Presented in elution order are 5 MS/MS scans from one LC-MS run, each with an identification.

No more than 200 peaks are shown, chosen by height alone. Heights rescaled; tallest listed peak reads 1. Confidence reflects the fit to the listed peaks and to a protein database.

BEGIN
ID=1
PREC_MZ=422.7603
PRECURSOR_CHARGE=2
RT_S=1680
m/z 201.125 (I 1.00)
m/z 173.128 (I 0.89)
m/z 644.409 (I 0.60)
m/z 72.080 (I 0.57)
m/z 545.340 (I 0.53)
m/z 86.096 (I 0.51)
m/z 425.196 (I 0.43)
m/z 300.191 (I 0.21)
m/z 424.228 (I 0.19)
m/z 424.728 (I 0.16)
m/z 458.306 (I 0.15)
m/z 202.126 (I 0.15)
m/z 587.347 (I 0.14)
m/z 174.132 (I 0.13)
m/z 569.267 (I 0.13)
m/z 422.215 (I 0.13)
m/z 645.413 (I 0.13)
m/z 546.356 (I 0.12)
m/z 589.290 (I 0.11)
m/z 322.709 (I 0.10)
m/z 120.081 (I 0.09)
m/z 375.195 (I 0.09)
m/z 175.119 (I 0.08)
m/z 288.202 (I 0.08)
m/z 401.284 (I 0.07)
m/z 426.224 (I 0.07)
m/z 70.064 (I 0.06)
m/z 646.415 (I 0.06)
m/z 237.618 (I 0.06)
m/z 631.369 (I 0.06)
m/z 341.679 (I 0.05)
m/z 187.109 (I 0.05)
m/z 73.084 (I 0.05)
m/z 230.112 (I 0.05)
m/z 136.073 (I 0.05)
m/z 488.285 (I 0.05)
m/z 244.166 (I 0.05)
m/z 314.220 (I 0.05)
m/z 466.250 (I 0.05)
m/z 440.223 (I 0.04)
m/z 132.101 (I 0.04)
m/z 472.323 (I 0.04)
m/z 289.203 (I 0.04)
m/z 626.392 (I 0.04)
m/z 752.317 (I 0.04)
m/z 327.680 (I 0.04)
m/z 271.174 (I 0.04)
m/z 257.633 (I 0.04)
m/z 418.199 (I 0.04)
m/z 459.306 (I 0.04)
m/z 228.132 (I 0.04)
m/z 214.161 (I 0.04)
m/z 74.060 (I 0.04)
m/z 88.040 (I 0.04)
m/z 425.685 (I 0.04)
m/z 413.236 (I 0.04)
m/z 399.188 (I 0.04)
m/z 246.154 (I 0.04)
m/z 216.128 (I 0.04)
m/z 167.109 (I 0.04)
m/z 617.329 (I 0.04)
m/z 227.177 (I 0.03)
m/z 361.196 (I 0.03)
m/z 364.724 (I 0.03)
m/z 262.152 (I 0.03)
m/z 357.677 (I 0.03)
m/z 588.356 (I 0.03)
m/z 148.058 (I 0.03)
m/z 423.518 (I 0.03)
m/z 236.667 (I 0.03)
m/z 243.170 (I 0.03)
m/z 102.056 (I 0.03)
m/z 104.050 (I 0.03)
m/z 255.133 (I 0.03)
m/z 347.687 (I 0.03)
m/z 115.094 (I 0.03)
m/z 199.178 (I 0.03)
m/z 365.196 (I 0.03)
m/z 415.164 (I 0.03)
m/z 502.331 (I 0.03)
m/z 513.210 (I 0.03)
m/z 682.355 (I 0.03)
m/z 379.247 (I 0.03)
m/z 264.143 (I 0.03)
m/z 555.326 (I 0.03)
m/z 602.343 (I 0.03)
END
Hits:
1. SLVSGILR [highly likely]
Monoisotopic mass: 843.5178 Da; Bond coverage: 7 of 7; Source protein: ATP-dependent protease ATPase subunit HslU (hslU, G4SVW7); Position in protein: 38-45
Fragment assignments: 175.119 (y1); 288.202 (y2); 401.284 (y3); 458.306 (y4); 545.340 (y5); 644.409 (y6); 322.709 (y6^2+); 379.247 (y7^2+); 201.125 (b2); 300.191 (b3); 271.174 (y2-17); 626.392 (y6-18); 173.128 (a2); 187.109 (internal VS); 227.177 (internal IL); 72.080 (immonium V); 86.096 (immonium L/I); 73.084 (immonium V isotope); 174.132 (a2 isotope); 459.306 (y4 isotope); 645.413 (y6 isotope); 646.415 (y6 2nd isotope)

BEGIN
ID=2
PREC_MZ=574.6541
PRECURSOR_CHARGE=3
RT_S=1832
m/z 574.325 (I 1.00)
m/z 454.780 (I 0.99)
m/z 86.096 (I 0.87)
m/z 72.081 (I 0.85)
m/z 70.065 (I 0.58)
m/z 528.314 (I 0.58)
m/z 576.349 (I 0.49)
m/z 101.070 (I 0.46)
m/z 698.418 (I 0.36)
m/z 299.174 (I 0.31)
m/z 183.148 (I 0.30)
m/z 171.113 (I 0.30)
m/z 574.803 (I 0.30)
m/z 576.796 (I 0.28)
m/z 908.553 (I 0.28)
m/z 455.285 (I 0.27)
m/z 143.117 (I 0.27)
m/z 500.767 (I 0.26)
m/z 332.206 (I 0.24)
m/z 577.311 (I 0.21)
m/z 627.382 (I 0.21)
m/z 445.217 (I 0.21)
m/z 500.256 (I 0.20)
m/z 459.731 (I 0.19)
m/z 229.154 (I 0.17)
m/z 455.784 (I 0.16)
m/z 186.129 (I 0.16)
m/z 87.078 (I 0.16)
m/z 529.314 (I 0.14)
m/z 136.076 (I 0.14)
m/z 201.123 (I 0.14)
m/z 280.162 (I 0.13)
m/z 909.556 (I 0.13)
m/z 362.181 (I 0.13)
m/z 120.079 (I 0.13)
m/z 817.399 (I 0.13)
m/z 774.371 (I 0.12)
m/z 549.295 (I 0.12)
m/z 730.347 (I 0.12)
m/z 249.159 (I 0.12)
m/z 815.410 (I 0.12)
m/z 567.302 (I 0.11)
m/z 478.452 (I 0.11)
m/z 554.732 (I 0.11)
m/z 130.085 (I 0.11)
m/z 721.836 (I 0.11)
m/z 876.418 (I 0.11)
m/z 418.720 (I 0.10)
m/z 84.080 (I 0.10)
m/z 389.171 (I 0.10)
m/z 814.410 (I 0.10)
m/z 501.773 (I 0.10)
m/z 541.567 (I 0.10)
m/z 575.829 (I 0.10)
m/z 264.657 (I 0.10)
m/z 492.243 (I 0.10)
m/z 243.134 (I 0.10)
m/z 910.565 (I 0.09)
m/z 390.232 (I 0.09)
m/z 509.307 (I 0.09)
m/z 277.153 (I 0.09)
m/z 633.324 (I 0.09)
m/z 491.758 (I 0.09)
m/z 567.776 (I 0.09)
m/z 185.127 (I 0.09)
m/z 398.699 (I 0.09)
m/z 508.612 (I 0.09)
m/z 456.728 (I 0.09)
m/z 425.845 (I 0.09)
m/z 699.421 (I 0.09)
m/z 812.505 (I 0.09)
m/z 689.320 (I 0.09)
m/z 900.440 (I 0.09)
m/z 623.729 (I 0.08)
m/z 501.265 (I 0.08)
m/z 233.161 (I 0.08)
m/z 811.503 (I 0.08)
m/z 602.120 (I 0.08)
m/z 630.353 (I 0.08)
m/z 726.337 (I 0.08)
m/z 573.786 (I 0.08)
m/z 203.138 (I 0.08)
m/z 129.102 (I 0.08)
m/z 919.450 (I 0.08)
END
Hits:
1. GLQVSNSGAPIAVPVGQK [highly likely]
Monoisotopic mass: 1720.9472 Da; Bond coverage: 7 of 17; Source protein: ATP synthase subunit beta (atpD, G4SWW9); Position in protein: 64-81
Fragment assignments: 528.314 (y5); 264.657 (y5^2+); 627.382 (y6); 698.418 (y7); 811.503 (y8); 908.553 (y9); 454.780 (y9^2+); 171.113 (b2); 299.174 (b3); 814.410 (b9); 129.102 (y1-18); 130.085 (y1-17); 726.337 (b8-17); 143.117 (a2); 185.127 (internal IA); 70.065 (immonium P); 72.081 (immonium V); 84.080 (immonium K-17); 86.096 (immonium L/I); 101.070 (immonium Q); 455.285 (y9^2+ isotope); 455.784 (y9^2+ 2nd isotope); 529.314 (y5 isotope); 699.421 (y7 isotope); 812.505 (y8 isotope); 909.556 (y9 isotope); 910.565 (y9 2nd isotope)

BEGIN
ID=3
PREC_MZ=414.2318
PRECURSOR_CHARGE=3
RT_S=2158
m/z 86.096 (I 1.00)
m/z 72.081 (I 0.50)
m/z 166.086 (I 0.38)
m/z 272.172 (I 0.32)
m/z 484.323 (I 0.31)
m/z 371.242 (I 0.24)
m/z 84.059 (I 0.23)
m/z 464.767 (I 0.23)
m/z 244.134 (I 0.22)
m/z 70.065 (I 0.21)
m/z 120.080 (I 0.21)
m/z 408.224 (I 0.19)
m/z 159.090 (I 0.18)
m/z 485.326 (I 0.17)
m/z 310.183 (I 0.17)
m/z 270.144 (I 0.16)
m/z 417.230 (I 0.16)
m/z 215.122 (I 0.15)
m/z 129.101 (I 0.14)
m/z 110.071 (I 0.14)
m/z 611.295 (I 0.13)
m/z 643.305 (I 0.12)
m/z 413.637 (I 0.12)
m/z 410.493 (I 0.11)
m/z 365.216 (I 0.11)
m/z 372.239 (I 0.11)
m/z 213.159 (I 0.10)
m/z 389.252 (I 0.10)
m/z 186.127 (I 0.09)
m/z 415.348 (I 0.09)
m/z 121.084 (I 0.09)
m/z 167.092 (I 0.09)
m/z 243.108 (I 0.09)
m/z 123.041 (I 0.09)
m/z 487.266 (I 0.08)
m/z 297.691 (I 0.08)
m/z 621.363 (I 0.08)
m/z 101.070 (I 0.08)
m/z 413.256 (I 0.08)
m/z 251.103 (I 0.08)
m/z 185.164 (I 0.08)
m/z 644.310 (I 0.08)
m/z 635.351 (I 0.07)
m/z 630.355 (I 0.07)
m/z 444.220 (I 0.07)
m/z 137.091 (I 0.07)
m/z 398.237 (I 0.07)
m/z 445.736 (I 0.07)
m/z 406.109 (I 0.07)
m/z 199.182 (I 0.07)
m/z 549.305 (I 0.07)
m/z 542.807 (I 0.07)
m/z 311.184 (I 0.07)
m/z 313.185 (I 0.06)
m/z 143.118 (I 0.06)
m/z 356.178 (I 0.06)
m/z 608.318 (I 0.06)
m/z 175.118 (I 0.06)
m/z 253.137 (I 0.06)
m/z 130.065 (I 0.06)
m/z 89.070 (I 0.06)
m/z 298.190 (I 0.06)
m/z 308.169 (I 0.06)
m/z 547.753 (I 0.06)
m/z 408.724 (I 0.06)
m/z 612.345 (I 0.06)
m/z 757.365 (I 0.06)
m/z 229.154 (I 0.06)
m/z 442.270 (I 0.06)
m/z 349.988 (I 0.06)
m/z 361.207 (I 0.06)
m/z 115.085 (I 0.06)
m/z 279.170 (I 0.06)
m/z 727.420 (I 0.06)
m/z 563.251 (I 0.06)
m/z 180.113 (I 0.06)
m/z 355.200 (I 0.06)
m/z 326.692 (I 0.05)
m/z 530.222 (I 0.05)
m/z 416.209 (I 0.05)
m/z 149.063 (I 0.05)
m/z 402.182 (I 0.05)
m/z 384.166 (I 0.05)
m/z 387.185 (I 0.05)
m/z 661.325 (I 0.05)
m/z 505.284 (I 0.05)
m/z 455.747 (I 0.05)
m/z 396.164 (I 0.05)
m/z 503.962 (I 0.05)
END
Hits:
1. AGSWIGGQLVPR [highly likely]
Monoisotopic mass: 1239.6724 Da; Bond coverage: 5 of 11; Source protein: Particulate methane monooxygenase, B subunit (pmoB, G4SZ64); Position in protein: 101-112
Fragment assignments: 175.118 (y1); 272.172 (y2); 371.242 (y3); 186.127 (y3^2+); 484.323 (y4); 402.182 (b4); 757.365 (b8); 326.692 (y6-17^2+); 355.200 (y7-17^2+); 384.166 (b4-18); 611.295 (b7-18); 101.070 (a2); 408.224 (p-18^3+); 243.108 (internal GGQ); 70.065 (immonium P); 72.081 (immonium V); 86.096 (immonium L/I); 159.090 (immonium W); 485.326 (y4 isotope)

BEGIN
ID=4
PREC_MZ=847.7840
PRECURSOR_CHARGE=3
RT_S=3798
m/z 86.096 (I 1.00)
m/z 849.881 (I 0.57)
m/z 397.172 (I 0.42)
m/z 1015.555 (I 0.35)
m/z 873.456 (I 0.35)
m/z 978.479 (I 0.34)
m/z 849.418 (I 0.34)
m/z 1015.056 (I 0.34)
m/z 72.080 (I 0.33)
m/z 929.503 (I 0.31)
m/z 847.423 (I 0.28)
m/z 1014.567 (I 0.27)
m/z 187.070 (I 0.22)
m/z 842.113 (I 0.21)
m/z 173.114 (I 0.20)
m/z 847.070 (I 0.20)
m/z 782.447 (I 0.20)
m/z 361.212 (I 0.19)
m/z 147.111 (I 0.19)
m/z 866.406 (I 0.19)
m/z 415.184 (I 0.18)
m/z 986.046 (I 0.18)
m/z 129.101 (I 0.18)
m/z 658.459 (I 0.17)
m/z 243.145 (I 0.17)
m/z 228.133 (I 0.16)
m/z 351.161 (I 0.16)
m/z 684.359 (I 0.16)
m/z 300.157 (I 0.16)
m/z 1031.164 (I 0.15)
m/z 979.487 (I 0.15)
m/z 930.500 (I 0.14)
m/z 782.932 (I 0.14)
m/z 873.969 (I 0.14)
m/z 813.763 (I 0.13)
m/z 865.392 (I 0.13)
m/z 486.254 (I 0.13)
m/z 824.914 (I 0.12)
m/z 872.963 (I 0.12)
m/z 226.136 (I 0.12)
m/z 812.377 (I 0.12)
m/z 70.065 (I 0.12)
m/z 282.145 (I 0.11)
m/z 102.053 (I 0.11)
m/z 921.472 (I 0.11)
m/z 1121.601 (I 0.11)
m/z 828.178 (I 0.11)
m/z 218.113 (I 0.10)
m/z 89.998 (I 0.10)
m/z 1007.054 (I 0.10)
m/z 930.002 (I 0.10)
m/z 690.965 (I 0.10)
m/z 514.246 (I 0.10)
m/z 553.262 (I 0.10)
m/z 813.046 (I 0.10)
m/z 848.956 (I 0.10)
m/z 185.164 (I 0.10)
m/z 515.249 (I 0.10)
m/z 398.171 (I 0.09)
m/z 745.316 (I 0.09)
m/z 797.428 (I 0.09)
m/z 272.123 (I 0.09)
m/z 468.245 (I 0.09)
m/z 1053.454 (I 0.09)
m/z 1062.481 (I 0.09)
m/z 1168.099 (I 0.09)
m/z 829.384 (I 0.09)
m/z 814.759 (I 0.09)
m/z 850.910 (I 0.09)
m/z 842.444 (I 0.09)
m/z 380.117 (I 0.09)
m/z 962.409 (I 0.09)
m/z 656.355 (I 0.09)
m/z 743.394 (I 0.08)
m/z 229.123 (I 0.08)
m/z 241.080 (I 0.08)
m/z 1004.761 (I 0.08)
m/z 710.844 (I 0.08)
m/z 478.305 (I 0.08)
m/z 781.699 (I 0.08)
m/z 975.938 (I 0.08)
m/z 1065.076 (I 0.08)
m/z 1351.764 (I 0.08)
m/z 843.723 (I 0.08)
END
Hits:
1. EGIDVGLINKPTLNVIDEEMLTK [highly likely]
Monoisotopic mass: 2540.3408 Da; Bond coverage: 10 of 22; Source protein: Transketolase domain protein (tkt2, G4T2S3); Position in protein: 539-561
Fragment assignments: 147.111 (y1); 865.392 (y7); 978.479 (y8); 872.963 (y15^2+); 929.503 (y16^2+); 986.046 (y17^2+); 1014.567 (y18^2+); 1121.601 (y20^2+); 187.070 (b2); 300.157 (b3); 415.184 (b4); 514.246 (b5); 684.359 (b7); 797.428 (b8); 782.447 (b15^2+); 129.101 (y1-18); 743.394 (y13-17^2+); 282.145 (b3-18); 397.172 (b4-18); 553.262 (b6-18); 102.053 (a1); 486.254 (a5); 842.113 (p-17^3+); 228.133 (internal IN); 243.145 (internal NK); 272.123 (internal DVG); 70.065 (immonium P); 72.080 (immonium V); 86.096 (immonium L/I); 842.444 (p-17^3+ isotope); 930.002 (y16^2+ isotope); 930.500 (y16^2+ 2nd isotope); 979.487 (y8 isotope)

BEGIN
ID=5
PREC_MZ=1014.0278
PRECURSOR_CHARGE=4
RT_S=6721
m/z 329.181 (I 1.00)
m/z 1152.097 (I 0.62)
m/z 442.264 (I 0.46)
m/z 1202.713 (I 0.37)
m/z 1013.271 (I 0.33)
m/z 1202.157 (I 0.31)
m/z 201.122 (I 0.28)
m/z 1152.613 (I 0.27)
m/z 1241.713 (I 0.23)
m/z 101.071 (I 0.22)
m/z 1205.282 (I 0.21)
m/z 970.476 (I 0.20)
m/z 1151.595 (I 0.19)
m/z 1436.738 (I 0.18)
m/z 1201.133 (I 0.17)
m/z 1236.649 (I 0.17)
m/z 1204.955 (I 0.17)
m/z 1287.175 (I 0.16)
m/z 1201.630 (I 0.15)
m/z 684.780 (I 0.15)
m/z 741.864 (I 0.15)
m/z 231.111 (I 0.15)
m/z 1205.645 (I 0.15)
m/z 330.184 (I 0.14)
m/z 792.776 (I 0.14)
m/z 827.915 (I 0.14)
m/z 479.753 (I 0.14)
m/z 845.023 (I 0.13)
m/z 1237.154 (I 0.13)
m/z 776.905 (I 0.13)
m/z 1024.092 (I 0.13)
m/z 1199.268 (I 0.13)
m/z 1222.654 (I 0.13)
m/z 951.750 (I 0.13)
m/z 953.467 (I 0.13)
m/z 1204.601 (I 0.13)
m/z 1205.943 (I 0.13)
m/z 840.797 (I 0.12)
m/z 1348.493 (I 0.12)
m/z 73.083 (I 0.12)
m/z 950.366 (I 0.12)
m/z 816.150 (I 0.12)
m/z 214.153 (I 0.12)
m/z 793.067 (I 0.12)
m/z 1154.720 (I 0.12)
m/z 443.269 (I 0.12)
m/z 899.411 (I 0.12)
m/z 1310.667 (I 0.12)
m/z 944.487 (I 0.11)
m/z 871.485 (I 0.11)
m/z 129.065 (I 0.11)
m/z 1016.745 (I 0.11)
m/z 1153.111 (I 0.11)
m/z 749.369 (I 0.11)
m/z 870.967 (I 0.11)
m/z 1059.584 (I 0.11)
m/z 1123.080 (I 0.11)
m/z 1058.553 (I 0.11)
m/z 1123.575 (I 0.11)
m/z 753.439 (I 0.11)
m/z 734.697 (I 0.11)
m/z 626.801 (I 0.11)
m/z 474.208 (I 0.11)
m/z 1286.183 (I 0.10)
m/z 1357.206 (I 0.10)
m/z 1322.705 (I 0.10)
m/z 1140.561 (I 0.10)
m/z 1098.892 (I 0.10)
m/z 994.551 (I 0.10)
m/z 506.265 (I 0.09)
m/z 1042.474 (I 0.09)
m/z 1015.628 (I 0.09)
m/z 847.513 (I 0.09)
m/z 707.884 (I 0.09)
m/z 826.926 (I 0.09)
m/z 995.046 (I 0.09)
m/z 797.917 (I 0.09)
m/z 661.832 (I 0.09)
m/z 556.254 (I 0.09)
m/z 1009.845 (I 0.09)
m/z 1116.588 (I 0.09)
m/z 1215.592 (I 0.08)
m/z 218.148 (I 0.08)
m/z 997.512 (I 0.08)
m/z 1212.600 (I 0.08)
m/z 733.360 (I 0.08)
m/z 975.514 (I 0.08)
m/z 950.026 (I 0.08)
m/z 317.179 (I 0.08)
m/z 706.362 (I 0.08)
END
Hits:
1. SIQIPAINESESAAAVAVGEEVFGQVFNETLVHQLVTR [highly likely]
Monoisotopic mass: 4052.0855 Da; Bond coverage: 14 of 37; Source protein: Large ribosomal subunit protein uL4 (rplD, G4STL7); Position in protein: 2-39
Fragment assignments: 753.439 (y6); 870.967 (y15^2+); 944.487 (y16^2+); 1058.553 (y18^2+); 1123.080 (y19^2+); 1151.595 (y20^2+); 1201.133 (y21^2+); 1236.649 (y22^2+); 1286.183 (y23^2+); 1357.206 (y25^2+); 1204.601 (y34^3+); 1322.705 (y37^3+); 201.122 (b2); 329.181 (b3); 442.264 (b4); 101.071 (immonium Q); 330.184 (b3 isotope); 443.269 (b4 isotope); 1123.575 (y19^2+ isotope); 1201.630 (y21^2+ isotope); 1237.154 (y22^2+ isotope)

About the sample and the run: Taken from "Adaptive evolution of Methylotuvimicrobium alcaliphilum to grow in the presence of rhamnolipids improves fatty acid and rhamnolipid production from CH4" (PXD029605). Species: Methylotuvimicrobium alcaliphilum 20Z. Batch cultures in 10 ml Pi medium (3% NaCl) under methane:air at 30°C; cells harvested at 24 and 48 h, stored at −80°C; whole-proteome digestion and LC-MS/MS per published protocol; label-free NSAF quantification. Sample details: material: cells; medium: Pi medium with methane. Peptides were produced with trypsin as the protease. Note that the instrument was 6550 iFunnel Q-TOF LC/MS.